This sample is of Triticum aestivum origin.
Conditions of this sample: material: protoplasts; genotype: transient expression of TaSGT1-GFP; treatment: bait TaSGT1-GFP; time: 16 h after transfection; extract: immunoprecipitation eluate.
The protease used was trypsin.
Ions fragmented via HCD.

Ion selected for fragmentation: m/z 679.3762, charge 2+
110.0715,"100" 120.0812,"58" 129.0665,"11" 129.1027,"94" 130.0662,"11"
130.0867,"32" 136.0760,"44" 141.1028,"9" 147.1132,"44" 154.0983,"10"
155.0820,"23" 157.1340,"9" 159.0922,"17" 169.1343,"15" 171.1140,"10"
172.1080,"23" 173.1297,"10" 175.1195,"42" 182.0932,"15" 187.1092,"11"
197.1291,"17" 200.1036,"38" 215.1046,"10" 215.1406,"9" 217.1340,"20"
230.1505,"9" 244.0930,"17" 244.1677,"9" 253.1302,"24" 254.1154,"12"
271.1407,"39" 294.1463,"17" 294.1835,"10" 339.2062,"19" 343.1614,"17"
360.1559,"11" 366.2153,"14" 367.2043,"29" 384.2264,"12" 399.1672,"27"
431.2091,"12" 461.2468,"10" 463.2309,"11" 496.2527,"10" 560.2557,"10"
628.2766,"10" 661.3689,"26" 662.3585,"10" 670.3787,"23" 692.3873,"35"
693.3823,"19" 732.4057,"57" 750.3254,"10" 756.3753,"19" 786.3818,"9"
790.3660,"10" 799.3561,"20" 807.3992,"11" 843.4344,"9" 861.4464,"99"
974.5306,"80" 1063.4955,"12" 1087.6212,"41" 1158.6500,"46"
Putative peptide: QAALLEASLQGTR, firm, 99%
Chemical formula: C57H100N18O20
Calculated monoisotopic mass: 1356.7361 Da
Precursor mass error: +1.3 ppm
Share of listed intensity explained: 41%
Organism: Triticum aestivum
Precursor neutral mass: 1356.738 Da
Order not shown by the fragments: Q1-A2, S8-L9, Q10-T12
Explained peaks: a2 172.11; y1 175.12; b2-H2O 182.09; b2 200.10; b3-H2O 253.13; b3-NH3 254.12; b3 271.14; b4-H2O 366.22; b4-NH3 367.20; b4 384.23; y4 461.25; y6 661.37; precursor-H2O(2+) 670.38; y7 732.41; y8-H2O 843.43; y8 861.45; y9 974.53; y10 1087.62; y11 1158.65